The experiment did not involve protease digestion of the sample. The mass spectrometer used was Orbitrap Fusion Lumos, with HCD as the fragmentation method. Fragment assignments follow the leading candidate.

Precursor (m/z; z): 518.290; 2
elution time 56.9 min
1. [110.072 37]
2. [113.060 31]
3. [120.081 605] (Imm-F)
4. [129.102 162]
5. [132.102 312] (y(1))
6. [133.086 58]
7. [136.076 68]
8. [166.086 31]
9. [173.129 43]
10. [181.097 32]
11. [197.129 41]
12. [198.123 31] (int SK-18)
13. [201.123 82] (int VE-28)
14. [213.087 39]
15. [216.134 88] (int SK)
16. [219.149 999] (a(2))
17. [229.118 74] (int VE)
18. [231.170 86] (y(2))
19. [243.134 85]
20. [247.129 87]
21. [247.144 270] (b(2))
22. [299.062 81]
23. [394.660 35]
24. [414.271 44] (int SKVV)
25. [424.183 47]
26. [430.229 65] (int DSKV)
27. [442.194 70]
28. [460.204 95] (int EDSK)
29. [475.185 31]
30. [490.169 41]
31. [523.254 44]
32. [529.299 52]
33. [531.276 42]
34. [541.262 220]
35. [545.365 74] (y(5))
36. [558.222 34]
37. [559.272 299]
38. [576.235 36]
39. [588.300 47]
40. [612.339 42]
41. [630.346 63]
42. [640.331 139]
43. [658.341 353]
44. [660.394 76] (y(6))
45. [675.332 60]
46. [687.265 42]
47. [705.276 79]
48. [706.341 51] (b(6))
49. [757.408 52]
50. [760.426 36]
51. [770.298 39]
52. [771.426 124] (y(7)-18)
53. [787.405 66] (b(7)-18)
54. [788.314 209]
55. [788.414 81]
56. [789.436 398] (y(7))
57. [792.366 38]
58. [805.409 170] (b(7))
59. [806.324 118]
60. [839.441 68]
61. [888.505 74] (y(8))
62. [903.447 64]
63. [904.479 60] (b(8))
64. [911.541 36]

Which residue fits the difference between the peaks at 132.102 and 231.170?
The difference is 99.068, which corresponds to valine (V), residue mass 99.068.

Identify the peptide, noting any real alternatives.
FVEDSKVVL
How sure: 99%

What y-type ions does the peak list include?
y1, y2, y5, y6, y7 and y8.

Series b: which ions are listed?
b2, b6, b7 and b8.

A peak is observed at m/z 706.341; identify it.
m/z 706.341 is due to b(6), that is, the first 6 residues (FVEDSK), charge 1+.